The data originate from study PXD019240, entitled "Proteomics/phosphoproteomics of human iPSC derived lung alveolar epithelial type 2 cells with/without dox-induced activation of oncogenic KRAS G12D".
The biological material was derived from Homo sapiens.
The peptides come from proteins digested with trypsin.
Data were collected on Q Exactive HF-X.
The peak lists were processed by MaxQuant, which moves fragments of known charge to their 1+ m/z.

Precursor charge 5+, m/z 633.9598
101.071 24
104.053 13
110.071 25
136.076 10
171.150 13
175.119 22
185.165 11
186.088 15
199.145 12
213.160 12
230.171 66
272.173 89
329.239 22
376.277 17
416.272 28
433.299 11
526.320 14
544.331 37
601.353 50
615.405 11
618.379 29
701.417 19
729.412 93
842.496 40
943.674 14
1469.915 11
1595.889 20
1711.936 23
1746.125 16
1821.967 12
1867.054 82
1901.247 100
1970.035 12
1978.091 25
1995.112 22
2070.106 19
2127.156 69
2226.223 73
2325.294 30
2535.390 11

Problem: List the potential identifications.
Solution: [TMT6plex]-VSQGQLVVMQPEK[TMT6plex]FQSK[TMT6plex]YEPR [near certain, 99%]

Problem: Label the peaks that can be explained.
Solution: 101.071 = Q immonium | 104.053 = M immonium | 136.076 = Y immonium | 171.150 = internal-VV-CO | 175.119 = y1 | 185.165 = internal-LV-CO | 186.088 = internal-QG | 199.145 = internal-VV | 213.160 = internal-LV | 230.171 = whole tag | 272.173 = y2 | 329.239 = b1 | 416.272 = b2 | 526.320 = b3-H2O | 544.331 = b3 | 601.353 = b4 | 701.417 = a5 | 729.412 = b5 | 842.496 = b6 | 1867.054 = y11 | 1978.091 = y12-NH3 | 1995.112 = y12

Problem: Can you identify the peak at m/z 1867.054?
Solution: The ion y11 accounts for m/z 1867.054: the last 11 residues (PEKFQSKYEPR), charge 1+.

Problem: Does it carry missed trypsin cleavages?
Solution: 2 in total, after K13 and K17.